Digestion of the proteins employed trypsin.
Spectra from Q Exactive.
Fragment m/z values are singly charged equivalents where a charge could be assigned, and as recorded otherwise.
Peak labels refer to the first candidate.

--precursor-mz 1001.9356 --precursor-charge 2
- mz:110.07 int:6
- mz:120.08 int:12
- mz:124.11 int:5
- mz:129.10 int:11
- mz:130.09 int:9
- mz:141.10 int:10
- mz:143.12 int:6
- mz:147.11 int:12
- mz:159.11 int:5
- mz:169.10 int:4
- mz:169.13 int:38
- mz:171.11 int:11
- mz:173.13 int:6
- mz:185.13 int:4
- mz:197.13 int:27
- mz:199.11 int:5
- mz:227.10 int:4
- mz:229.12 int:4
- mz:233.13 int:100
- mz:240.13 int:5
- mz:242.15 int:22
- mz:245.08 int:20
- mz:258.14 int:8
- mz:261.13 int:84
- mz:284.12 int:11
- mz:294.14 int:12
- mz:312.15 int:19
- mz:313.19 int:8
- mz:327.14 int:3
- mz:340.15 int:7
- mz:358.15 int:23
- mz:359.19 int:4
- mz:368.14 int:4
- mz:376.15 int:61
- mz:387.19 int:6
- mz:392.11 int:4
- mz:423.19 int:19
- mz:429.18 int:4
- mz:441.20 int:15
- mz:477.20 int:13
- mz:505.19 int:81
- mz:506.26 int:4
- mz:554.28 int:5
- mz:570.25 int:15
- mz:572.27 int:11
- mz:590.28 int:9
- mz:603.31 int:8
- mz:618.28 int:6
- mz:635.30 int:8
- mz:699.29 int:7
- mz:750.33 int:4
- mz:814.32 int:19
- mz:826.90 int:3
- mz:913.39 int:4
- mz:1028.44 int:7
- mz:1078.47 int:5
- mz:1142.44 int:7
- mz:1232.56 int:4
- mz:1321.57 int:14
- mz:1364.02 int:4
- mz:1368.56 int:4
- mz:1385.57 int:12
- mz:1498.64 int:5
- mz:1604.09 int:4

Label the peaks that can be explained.
y1 +K at 147.11; y3 +M[Oxidation]E at 423.19; y4 +F at 570.25; y5 +E at 699.29; y6 +D at 814.32; y7 +V at 913.39; y9 +DN at 1142.44; y12 +GSV at 1385.57; y13 +I at 1498.64; b2 +M[Oxidation]L at 261.13; b3 +D at 376.15; b4 +E at 505.19; b5 +I at 618.28; y1-H2O at 129.10; y1-NH3 at 130.09; y2-H2O at 258.14; y4-CH4SO at 506.26; y5-CH4SO at 635.30; y6-CH4SO at 750.33; y12-NH3 at 1368.56; b2-CH4SO at 197.13; b3-CH4SO at 312.15; b4-CH4SO at 441.20; b5-CH4SO at 554.28; a2 at 233.13; a4 at 477.20; a5 at 590.28; int(IG-CO) at 143.12; int(IG) at 171.11; int(LD) at 229.12; int(DE) at 245.08; int(EIGS) at 387.19; imm. F at 120.08

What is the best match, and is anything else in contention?
M[Oxidation]LDEIGSVDNVDEFM[Oxidation]EK (confidence 99%)

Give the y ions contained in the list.
y1, y3, y4, y5, y6, y7, y9, y12 and y13.